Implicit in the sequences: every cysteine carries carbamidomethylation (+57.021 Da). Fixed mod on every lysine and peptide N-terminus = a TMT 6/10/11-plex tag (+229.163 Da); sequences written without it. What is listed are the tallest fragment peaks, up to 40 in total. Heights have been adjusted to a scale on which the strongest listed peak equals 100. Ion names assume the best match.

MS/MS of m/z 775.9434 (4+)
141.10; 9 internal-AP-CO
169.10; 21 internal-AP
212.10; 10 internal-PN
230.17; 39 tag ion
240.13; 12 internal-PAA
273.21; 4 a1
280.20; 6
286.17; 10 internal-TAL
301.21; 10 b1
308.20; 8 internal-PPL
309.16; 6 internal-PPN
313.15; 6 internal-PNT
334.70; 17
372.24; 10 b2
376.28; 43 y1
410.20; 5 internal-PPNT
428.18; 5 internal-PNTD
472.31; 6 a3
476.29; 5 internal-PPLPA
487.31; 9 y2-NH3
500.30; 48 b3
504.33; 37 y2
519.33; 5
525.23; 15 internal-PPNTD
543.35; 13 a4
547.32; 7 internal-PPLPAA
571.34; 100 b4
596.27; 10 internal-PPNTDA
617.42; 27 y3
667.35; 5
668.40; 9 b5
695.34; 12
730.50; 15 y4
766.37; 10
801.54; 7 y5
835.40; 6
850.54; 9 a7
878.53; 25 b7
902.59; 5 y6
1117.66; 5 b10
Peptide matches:
  AAQAPPLPAAPPNTDAVASTQTALLQK (prob. 99%)
Formula: C132[13C]8H232N34[15N]2O42; Precursor mass error: +3.6 ppm; Bonds covered: 13 of 26; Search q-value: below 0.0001

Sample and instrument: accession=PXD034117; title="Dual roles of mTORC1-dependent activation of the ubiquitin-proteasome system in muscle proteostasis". This one is from Mus musculus. The sample: material: skeletal muscle. Digestion enzyme: trypsin. For these measurements the instrument was Q Exactive HF.